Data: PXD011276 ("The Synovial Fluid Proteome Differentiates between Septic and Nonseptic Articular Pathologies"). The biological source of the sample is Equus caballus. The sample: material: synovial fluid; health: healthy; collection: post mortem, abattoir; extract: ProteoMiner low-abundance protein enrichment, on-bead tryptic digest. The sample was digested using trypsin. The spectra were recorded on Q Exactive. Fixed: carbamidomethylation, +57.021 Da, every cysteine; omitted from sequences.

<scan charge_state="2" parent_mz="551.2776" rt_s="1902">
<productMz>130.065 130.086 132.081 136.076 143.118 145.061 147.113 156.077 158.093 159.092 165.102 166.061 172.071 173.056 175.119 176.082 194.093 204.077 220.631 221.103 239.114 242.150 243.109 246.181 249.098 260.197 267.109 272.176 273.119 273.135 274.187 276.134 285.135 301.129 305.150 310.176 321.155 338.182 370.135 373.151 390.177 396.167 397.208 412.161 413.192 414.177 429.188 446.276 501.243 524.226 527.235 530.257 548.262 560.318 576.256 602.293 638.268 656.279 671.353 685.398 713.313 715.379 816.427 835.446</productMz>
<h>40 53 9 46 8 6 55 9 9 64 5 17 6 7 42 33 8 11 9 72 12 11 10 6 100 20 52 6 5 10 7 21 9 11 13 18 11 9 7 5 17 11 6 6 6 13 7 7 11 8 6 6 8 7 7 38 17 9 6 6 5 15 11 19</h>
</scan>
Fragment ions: {"b2-H2O": 249.098, "immonium W": 159.092, "y1": 147.113, "y1-NH3": 130.086, "b2": 267.109, "int(FQ)": 276.134, "y2": 260.197, "y6": 835.446, "b5-H2O": 638.268, "int(FQN)": 390.177, "b3": 414.177, "a2": 239.114, "b3-H2O": 396.167, "int(NW)": 301.129, "int(QN)": 243.109, "int(NW-CO)": 273.135, "b5": 656.279, "int(HF)": 285.135, "b4-H2O": 524.226, "int(FQNW)": 576.256, "y3": 446.276, "y4": 560.318, "int(QNW)": 429.188, "int(HFQN)": 527.235, "int(HFQ)": 413.192, "y5-NH3": 671.353}
Best candidate: EHFQNWLK (prob. 0.99)
Formula: C52H72N14O13
Bond coverage: 6 of 7
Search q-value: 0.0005
From protein: Transgelin (TAGLN2, F6QXN5)
Location: 70-77
Protein's organism: Equus caballus
Neutral mass: 1100.541 Da
Probable co-eluting peptide: DGNTLTYYR (2+, m/z 551.76): b2 173.056, y1 175.119, y2 338.182, y3 501.243, y4 602.293, y5 715.379, y6 816.427